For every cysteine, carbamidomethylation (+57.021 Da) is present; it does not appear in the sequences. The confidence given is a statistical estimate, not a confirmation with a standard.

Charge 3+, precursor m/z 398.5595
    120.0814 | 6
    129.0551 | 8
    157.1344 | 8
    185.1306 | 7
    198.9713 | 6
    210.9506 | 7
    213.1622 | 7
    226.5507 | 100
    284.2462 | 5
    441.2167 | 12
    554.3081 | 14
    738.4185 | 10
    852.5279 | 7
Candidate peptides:
* GGEVLAILHER, probability 0.90
Mods: none
Precursor error: +0.2 ppm
Matched intensity: 18%
Cleavages seen: 3 of 10
Protein match: Spindle pole body component (FOMPIDRAFT_1129175, S8E124)
Protein positions: 308-318
Measured neutral mass: 1192.657 Da
Peak labels: 441.2167 -> y3+, 554.3081 -> y4+, 738.4185 -> y6+

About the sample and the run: The sample is from Fomitopsis pinicola. Proteins were proteolysed with trypsin. The instrument was Orbitrap Exploris 480.